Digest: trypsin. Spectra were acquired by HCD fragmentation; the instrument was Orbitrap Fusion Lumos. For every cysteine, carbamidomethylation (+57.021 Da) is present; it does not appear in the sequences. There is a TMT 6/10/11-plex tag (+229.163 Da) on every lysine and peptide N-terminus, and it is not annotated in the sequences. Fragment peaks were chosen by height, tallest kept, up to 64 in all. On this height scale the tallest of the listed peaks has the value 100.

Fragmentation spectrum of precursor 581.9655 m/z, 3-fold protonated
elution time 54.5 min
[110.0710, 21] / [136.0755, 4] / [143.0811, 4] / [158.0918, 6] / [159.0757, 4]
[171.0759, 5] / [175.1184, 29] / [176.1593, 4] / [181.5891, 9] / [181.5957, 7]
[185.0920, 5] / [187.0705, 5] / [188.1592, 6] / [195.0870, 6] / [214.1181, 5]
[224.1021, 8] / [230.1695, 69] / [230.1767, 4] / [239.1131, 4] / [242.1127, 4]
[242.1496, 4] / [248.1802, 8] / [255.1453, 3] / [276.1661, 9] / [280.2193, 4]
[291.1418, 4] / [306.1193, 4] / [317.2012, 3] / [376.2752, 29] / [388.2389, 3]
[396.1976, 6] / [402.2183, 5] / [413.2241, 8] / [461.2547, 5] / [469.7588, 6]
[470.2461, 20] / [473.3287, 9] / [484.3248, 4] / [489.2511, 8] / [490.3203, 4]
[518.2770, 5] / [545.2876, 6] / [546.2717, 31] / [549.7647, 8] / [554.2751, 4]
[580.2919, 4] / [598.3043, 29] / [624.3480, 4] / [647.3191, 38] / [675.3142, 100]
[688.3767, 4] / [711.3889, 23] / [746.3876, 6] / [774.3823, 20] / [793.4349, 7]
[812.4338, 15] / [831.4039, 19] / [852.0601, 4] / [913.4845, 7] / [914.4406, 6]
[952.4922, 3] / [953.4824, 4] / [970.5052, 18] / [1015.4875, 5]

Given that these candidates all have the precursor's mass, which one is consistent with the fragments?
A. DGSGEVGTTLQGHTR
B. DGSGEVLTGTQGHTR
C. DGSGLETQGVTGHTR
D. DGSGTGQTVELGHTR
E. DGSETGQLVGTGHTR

Choice A (DGSGEVGTTLQGHTR).

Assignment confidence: confident
Fragment annotation:
* 110.0710 = immonium H
* 158.0918 = y1-NH3+
* 159.0757 = GT internal
* 175.1184 = y1+
* 187.0705 = GE internal
* 195.0870 = GH internal
* 230.1695 = whole tag
* 239.1131 = HT internal
* 242.1496 = LQ internal
* 276.1661 = y2+
* 291.1418 = y5-NH3++
* 317.2012 = a1+
* 396.1976 = y3-NH3+
* 402.2183 = b2+
* 413.2241 = y3+
* 461.2547 = a3+
* 470.2461 = y4+
* 489.2511 = b3+
* 518.2770 = a4+
* 546.2717 = b4+
* 580.2919 = y5-H2O+
* 598.3043 = y5+
* 647.3191 = a5+
* 675.3142 = b5+
* 711.3889 = y6+
* 746.3876 = a6+
* 774.3823 = b6+
* 812.4338 = y7+
* 831.4039 = b7+
* 913.4845 = y8+
* 914.4406 = b8-H2O+
* 952.4922 = y9-H2O+
* 953.4824 = y9-NH3+
* 970.5052 = y9+
* 1015.4875 = b9-H2O+